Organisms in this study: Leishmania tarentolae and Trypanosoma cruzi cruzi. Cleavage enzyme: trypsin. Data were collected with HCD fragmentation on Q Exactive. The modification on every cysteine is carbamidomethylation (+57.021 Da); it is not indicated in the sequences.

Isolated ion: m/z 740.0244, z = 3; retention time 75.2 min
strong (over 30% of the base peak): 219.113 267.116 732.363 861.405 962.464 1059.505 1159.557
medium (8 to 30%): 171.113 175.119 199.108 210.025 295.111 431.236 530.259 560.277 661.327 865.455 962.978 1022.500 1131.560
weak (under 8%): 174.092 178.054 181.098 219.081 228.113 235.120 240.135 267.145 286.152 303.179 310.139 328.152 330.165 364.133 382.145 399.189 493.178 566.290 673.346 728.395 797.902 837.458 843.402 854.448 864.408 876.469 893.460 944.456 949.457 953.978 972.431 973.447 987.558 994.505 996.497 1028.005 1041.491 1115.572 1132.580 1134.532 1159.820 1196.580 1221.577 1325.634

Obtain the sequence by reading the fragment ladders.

Neutral mass 2217.051 Da (precursor m/z 740.0244, 3+).

y ladder from the C-terminus, baseline water + proton = 19.018:
y1 175.119: +156.101 = R
y2 303.179: +128.060 = Q
y3 431.236: +128.057 = Q
y4 560.277: +129.041 = E
y5 661.327: +101.050 = T
y6 732.363: +71.036 = A
y7 861.405: +129.042 = E
y8 962.464: +101.059 = T
y9 1059.505: +97.041 = P
y10 1196.580: +137.075 = H
y11 1325.634: +129.054 = E
Step from the last y ion to MH+: 892.42 = an open gap

b fragments, read from the N-terminus, starting with one proton (1.007):
b2 295.111: +294.104 = maybe F + M(+15.99), or M + Y; order not shown
b3 382.145: +87.034 = S
b 893.460: +511.315 = an open gap
b 1022.500: +129.040 = E
b 1159.557: +137.057 = H

These singly charged ions give only part of the sequence: [294.104 Da]S[511.315 Da]EHPTEATEQQR.

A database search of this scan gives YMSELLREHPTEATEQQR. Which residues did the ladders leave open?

- YM: calculated 294.104, observed 294.104
- ELLR: calculated 511.312, observed 511.315
The peptide's calculated mass is 2217.048 Da.

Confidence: 0.99
Peaks accounted for: 171.113 -> internal PT-CO | 175.119 -> y1 | 181.098 -> internal PT-H2O | 199.108 -> internal PT | 219.081 -> internal MS | 235.120 -> internal HP | 267.116 -> a2 | 286.152 -> y2-NH3 | 295.111 -> b2 | 303.179 -> y2 | 310.139 -> internal PTE-H2O | 328.152 -> internal PTE | 330.165 -> internal SEL | 364.133 -> b3-H2O | 382.145 -> b3 | 399.189 -> internal PTEA | 431.236 -> y3 | 493.178 -> b4-H2O | 530.259 -> y9 2+ | 560.277 -> y4 | 661.327 -> y5 | 732.363 -> y6 | 797.902 -> y13 2+ | 843.402 -> y7-H2O | 854.448 -> y14 2+ | 861.405 -> y7 | 893.460 -> b7 | 944.456 -> y8-H2O | 949.457 -> b16-H2O 2+ | 953.978 -> y16-NH3 2+ | 962.464 -> y8 | 994.505 -> a8 | 1022.500 -> b8 | 1028.005 -> y17 2+ | 1041.491 -> y9-H2O | 1059.505 -> y9 | 1131.560 -> a9 | 1159.557 -> b9 | 1196.580 -> y10 | 1325.634 -> y11